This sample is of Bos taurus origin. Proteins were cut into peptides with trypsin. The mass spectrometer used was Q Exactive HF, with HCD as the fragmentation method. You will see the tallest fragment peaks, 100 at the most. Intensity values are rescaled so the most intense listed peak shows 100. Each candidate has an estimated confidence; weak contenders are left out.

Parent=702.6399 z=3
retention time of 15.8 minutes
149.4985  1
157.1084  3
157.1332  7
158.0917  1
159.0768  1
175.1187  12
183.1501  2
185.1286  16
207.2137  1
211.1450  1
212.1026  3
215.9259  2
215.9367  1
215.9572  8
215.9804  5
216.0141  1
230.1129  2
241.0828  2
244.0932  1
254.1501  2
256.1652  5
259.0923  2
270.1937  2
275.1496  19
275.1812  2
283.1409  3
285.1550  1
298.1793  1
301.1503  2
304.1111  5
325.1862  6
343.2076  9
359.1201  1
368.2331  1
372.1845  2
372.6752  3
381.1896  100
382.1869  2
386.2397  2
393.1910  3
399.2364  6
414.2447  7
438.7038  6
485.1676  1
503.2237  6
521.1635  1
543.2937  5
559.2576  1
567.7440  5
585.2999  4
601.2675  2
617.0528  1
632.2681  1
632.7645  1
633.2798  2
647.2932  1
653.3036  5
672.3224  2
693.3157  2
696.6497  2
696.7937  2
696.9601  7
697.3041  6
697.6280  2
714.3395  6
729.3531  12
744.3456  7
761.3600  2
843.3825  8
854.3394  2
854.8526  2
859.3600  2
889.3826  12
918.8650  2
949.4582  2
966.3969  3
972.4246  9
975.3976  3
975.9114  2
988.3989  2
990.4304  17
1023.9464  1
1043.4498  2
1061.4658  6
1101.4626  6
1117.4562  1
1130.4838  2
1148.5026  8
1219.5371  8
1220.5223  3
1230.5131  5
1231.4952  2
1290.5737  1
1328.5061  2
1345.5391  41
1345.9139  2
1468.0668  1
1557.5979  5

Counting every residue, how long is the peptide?
17 amino acid residues.

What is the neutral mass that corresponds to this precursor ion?
2104.898 Da [(m/z − 1.00728) × 3].

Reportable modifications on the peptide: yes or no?
No modification to report.

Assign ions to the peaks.
y1-H2O (157.1084); y1-NH3 (158.0917); y1 (175.1187); internal EE-H2O (241.0828); internal EE (259.0923); b2 (270.1937); y4++ (275.1496); y6-H2O++ (372.1845); y6-NH3++ (372.6752); y6++ (381.1896); y3 (393.1910); b3 (399.2364); y7++ (438.7038); y8++ (503.2237); y9++ (567.7440); b5 (585.2999); y10++ (632.2681); y10++ M+1 (632.7645); y5-NH3 (647.2932); y11++ (696.7937); precursor-NH3+++ (696.9601); b6 (714.3395); y6-NH3 (744.3456); b7 (843.3825); y14++ (854.3394); y7-NH3 (859.3600); y15++ (918.8650); b16++ (966.3969); b8 (972.4246); y16++ (975.3976); b9 (1101.4626); y9-NH3 (1117.4562); b10 (1230.5131); b11-NH3 (1328.5061); b11 (1345.5391); b13 (1557.5979)

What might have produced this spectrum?
RLEGEEEEEEDPDRSMR (confident, 99%)
Apparently also in the isolation window: IAASATC[Carbamidomethyl]GEEAPAR, 2+, precursor 702.33. Ions: b2 (185.1286); b3 (256.1652); y3 (343.2076); y4 (414.2447); y7 (729.3531); y8 (889.3826); y9 (990.4304); y10 (1061.4658); y11 (1148.5026); y12 (1219.5371); y13 (1290.5737)